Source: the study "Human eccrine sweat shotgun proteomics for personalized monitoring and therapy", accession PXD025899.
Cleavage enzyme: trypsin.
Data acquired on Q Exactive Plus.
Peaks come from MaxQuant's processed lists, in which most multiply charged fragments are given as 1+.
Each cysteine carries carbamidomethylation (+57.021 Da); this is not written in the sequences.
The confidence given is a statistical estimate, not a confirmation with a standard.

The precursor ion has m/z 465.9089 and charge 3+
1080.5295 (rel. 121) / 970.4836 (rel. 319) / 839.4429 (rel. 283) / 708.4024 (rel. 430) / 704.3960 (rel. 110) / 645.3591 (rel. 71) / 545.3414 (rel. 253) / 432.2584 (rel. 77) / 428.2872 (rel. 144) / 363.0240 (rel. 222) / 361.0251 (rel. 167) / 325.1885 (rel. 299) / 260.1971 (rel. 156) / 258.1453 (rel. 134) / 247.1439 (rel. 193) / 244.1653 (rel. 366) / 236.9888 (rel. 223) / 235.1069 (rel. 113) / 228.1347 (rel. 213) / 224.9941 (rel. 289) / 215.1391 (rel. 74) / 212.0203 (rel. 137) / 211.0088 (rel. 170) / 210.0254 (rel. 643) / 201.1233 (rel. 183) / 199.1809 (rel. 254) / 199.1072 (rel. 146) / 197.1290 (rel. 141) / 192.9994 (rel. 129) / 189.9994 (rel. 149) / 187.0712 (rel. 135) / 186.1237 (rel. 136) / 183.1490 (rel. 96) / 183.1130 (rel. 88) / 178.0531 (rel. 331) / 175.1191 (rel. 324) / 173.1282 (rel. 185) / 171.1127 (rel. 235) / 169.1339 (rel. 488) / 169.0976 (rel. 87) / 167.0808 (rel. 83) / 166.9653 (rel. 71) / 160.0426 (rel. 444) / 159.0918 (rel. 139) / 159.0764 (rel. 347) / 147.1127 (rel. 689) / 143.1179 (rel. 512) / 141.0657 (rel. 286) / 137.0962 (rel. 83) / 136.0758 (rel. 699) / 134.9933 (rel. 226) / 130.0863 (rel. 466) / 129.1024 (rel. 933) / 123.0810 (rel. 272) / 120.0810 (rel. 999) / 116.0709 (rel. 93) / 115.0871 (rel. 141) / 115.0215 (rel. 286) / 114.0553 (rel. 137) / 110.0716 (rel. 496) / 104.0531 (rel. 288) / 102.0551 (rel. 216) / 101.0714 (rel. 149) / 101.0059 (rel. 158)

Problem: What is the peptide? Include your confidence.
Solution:
* TPVQMMYLREK, 99%

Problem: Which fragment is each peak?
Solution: 147.11 -> y_1, 432.26 -> y_3, 545.34 -> y_4, 708.40 -> y_5, 839.44 -> y_6, 970.48 -> y_7, 199.11 -> b_2, 129.10 -> y_1-18, 130.09 -> y_1-17, 258.15 -> y_2-18, 1080.53 -> y_8-18, 171.11 -> a_2, 325.19 -> int. PVQ, 101.07 -> immonium Q, 102.06 -> immonium E, 104.05 -> immonium M, 136.08 -> immonium Y

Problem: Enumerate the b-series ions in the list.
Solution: b2.

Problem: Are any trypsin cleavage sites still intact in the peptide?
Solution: 1 found, after R9.

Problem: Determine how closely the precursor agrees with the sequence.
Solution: m/z (calc) = 465.9090; error = -0.1 ppm.